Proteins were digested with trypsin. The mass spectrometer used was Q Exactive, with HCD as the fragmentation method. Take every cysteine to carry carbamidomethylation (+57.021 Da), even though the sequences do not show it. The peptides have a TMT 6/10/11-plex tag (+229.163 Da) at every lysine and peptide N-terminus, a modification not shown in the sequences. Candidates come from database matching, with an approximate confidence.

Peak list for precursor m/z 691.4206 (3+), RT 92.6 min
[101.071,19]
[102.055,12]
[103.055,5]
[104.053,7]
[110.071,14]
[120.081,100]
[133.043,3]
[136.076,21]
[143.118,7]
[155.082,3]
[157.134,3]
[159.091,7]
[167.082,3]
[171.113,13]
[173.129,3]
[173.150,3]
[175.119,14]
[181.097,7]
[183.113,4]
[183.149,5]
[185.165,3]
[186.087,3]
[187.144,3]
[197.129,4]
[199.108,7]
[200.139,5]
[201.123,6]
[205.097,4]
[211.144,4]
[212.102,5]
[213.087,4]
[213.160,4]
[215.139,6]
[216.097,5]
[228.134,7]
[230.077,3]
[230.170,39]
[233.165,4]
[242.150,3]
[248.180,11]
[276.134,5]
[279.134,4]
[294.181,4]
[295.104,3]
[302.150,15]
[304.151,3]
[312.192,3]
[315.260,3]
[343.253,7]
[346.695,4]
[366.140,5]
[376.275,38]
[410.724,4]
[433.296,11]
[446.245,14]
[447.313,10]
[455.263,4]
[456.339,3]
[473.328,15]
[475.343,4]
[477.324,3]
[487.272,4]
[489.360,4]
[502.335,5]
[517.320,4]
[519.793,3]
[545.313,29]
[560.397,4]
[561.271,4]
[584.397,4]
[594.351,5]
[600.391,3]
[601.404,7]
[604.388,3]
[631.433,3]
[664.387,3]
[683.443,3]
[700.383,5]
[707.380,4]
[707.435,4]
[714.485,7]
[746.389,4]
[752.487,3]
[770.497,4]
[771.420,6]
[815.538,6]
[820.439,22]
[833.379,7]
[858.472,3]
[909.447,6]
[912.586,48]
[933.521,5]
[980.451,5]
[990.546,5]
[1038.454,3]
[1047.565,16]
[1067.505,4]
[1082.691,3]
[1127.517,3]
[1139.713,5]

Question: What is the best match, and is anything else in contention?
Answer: SEVFQLGGIPTLVTLLR
Confidence in the match: 0.90

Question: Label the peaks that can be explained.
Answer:
mz,ion
101.071,Q immonium
102.055,E immonium
120.081,F immonium
175.119,y1+
228.134,internal-LGG
230.170,cleaved tag
294.181,internal-IPT-H2O
312.192,internal-IPT
446.245,b2+
502.335,y4+
517.320,a3+
545.313,b3+
601.404,y5+
714.485,y6+
815.538,y7+
820.439,b5+
912.586,y8+
933.521,b6+
990.546,b7+
1047.565,b8+
1082.691,y10+
1139.713,y11+

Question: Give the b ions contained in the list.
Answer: b2, b3, b5, b6, b7 and b8.

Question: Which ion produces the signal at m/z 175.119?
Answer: Identity of m/z 175.119: y1+ - the last residue (R), charge 1+.

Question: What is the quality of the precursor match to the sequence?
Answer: theoretical_mz=691.4154; error=+7.5 ppm.